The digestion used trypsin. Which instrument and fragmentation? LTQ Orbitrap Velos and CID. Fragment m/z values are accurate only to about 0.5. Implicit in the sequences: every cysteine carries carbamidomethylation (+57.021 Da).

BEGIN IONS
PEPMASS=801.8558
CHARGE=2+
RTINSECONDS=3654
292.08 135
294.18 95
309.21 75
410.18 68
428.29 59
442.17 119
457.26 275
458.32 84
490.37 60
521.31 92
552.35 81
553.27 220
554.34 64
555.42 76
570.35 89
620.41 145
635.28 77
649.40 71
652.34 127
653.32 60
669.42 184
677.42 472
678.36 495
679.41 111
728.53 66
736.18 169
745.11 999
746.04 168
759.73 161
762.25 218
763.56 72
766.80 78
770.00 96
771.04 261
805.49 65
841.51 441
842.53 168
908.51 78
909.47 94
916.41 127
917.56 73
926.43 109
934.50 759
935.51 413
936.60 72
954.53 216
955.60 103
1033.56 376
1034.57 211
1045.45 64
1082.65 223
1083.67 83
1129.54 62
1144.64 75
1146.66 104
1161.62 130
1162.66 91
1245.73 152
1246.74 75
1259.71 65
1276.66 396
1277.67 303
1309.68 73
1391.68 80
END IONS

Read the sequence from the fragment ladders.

With m/z 801.8558 and charge 2+, the precursor has a neutral mass of 1601.697 Da.

y ions in order from the C-terminus, measured from water plus a proton (19.018):
y2 294.18: +275.16 = a gap that could be C(+57.02) + D, or F + K/Q, or K/Q + M(+15.99)
y3 457.26: +163.08 = Y
y4 620.41: +163.15 = Y
y5 677.42: +57.01 = G
y6 805.49: +128.07 = K/Q
y7 934.50: +129.01 = E
y8 1033.56: +99.06 = V
y9 1161.62: +128.06 = K/Q
y10 1276.66: +115.04 = D
y11 1391.68: +115.02 = D
Last y ion to whole peptide (MH+): 211.02 = a gap that could be N + P

In the b series, reading runs from the N-terminus and begins at a proton (1.007):
b? 442.17: +441.16 = an open gap
b? 570.35: +128.18 = K/Q
b? 669.42: +99.07 = V
b? 926.43: +257.01 = a gap that could be A + W, or C(+57.02) + P, or E + K/Q, or R + T
b? 1146.66: +220.23 = a gap that could be G + Y
b? 1309.68: +163.02 = Y
Going from the last b ion to the whole peptide (MH+ minus water): 275.01 = a gap that could be C(+57.02) + D, or F + K/Q, or K/Q + M(+15.99)

That gives [gap 211.02]DD(K/Q)VE(K/Q)GYY[gap 275.16]; these steps do not settle the rest.

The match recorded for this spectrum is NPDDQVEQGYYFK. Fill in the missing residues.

211.02 = NP (calculated 211.096)
275.16 = FK (calculated 275.163)
Calculated mass 1601.700 Da; observed 1601.697 Da.

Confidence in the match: 0.99
Peaks accounted for: 294.18 is y2, 309.21 is b3-H2O, 442.17 is b4, 457.26 is y3, 458.32 is y3 isotope, 552.35 is b5-H2O, 553.27 is b5-NH3, 554.34 is b5-NH3 isotope, 570.35 is b5, 620.41 is y4, 652.34 is b6-NH3, 653.32 is b6-NH3 isotope, 669.42 is b6, 677.42 is y5, 745.11 is y12++, 805.49 is y6, 908.51 is b8-H2O, 909.47 is b8-NH3, 916.41 is y7-H2O, 926.43 is b8, 934.50 is y7, 935.51 is y7 isotope, 1033.56 is y8, 1034.57 is y8 isotope, 1129.54 is b10-NH3, 1144.64 is y9-NH3, 1146.66 is b10, 1161.62 is y9, 1162.66 is y9 isotope, 1259.71 is y10-NH3, 1276.66 is y10, 1277.67 is y10 isotope, 1309.68 is b11, 1391.68 is y11